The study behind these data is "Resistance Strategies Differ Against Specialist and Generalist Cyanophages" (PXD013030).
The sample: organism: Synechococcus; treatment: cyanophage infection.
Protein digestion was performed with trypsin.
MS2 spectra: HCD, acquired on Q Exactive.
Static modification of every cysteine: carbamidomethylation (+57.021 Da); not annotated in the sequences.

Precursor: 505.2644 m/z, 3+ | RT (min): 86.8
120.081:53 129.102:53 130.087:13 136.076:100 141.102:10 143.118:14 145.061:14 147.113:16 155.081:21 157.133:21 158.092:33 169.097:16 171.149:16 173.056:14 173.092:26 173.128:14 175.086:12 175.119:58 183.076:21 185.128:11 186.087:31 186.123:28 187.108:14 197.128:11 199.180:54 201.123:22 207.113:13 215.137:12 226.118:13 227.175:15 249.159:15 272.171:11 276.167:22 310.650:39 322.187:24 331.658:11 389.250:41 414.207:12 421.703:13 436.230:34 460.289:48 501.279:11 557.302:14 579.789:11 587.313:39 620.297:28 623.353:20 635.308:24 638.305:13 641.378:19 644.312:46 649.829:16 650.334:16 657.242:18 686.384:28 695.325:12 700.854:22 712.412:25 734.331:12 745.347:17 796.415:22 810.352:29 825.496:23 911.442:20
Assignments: y1+ = 175.119; y2+ = 272.171; y5+ = 587.313; y6+ = 686.384; y10++ = 579.789; y11++ = 644.312; y12++ = 700.854; b2+ = 227.175; y1-NH3+ = 158.092; y11-H2O++ = 635.308; a2+ = 199.180
Possible peptides:
1) LLEDDNKVTVS[+27.9949]PR, 0.50
2) LLEDDNKVT[+27.9949]VSPR, 0.40
Precursor neutral mass: 1512.771 Da